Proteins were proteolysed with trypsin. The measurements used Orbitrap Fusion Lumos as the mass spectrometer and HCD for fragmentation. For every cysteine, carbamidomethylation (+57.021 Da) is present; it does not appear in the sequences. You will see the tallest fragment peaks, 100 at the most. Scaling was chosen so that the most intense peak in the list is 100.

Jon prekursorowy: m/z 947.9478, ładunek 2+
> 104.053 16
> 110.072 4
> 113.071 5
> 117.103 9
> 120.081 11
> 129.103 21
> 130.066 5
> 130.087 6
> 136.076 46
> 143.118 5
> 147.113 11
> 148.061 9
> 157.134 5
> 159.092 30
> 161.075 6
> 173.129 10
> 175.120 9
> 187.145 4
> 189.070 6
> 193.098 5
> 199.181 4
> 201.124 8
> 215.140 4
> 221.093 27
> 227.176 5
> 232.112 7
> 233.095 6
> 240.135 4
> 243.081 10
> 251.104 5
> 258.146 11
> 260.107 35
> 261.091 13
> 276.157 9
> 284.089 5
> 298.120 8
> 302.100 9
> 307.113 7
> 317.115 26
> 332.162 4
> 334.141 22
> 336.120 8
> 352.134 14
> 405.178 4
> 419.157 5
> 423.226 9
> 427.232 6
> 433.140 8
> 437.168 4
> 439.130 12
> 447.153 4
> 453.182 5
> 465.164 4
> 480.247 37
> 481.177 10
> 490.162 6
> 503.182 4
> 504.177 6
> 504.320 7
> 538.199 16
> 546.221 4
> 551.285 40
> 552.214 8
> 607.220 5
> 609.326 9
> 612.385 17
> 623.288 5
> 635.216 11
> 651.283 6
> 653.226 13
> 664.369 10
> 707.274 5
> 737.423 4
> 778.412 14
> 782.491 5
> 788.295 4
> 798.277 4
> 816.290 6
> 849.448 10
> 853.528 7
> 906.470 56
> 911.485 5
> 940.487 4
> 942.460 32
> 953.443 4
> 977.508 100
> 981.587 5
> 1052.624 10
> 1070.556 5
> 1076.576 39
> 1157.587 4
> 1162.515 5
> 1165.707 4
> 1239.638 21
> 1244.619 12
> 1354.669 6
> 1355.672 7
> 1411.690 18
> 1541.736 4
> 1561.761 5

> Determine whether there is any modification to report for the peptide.
No.

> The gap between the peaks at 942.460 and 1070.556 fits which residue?
For a gap of 128.096, the match is lysine (K), with residue mass 128.095.

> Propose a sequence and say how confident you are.
1) VCYDISSKPPATIEWE [99%]

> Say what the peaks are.
imm(Y) (136.076), y1 (148.061), imm(W) (159.092), a2 (232.112), b2 (260.107), y2 (334.141), int(CYD) (439.130), b4 (538.199), int(CYDI) (552.214), int(PPATIE) (609.326), a5 (623.288), b5 (651.283), y8 (942.460), b8 (953.443), y9 (1070.556), y10 (1157.587), y11 (1244.619), b14 (1561.761)
Likely interfering peptide: YGMEGDYVAGANIAGFEK (2+), giving y1 (147.113), b2 (221.093), y2 (276.157), b3 (352.134), y3 (423.226), y4 (480.247), b4 (481.177), y5 (551.285), b6 (653.226), y6 (664.369), y7 (778.412), b7 (816.290), y8 (849.448), y9 (906.470), y10 (977.508), y11 (1076.576), y12 (1239.638), y13 (1354.669), y14 (1411.690)